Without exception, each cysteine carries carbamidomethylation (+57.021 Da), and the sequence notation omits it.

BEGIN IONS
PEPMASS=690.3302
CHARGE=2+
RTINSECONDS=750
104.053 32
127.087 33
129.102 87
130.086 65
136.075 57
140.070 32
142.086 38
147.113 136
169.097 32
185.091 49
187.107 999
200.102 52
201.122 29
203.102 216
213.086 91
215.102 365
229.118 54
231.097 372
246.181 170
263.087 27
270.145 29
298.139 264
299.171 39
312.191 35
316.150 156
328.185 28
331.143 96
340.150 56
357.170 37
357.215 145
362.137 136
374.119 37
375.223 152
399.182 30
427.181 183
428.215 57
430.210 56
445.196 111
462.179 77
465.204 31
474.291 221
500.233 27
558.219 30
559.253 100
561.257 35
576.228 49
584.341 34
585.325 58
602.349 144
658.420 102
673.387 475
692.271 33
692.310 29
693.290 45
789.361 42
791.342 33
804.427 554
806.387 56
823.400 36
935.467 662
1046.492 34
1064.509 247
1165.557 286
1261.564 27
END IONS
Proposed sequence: DVTEMMAQVEVK
How sure: 99%
Alternatives: nothing close
Modifications: none; Formula: C57H98N14O21S2; Theoretical neutral mass: 1378.6472 Da; Mass error: -1.0 ppm; Bonds covered: 10 of 11; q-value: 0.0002; Order taken from the database: D1-V2
Peak labels: 147.113: y1, 246.181: y2, 375.223: y3, 474.291: y4, 602.349: y5, 673.387: y6, 804.427: y7, 935.467: y8, 1064.509: y9, 1165.557: y10, 215.102: b2, 316.150: b3, 445.196: b4, 576.228: b5, 129.102: y1-18, 130.086: y1-17, 357.215: y3-18, 584.341: y5-18, 585.325: y5-17, 1046.492: y9-18, 298.139: b3-18, 427.181: b4-18, 558.219: b5-18, 187.107: a2, 200.102: internal AQ, 201.122: internal VT, 203.102: internal TE-28, 213.086: internal TE-18, 229.118: internal VE, 231.097: internal TE, 263.087: internal MM, 299.171: internal AQV, 328.185: internal VEV, 331.143: internal MAQ, 362.137: internal TEM, 428.215: internal AQVE, 430.210: internal MAQV, 462.179: internal MMAQ, 104.053: immonium M

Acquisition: Protein digestion was performed with trypsin. Measurements were performed with Orbitrap Fusion Lumos as the instrument.